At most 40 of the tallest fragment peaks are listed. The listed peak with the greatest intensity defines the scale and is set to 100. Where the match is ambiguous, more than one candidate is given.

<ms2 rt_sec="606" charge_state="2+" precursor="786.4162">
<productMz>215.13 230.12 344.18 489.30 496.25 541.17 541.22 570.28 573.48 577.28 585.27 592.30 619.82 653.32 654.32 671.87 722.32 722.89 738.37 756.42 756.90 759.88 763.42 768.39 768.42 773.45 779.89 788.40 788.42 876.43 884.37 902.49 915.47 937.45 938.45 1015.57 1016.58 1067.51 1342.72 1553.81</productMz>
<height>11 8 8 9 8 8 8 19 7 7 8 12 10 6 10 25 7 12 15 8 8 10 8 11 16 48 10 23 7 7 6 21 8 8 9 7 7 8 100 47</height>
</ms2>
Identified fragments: 230.12 b2, 344.18 TEL internal, 489.30 y4, 570.28 PTELE internal, 653.32 b6-17, 671.87 y12^2, 756.42 y7-17, 773.45 y7, 902.49 y8, 1015.57 y9, 1016.58 y9 13C, 1342.72 y12
Peptide call: QTPTELEGNITQIK - 90%
PTMs: none; Chemical formula: C67H114N18O25; Mass error: -1.5 ppm; Explained intensity: 46%; Bond coverage: 5 of 13; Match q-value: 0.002; Measured neutral mass: 1570.818 Da; Termini: one end was not made by the enzyme; Residues the ladder does not order: Q1-T2, P3-E5, G8-I10, T11-K14

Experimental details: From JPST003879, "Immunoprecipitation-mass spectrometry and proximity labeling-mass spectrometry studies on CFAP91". In terms of species, the sample is from Mus musculus. Protein cleavage by trypsin.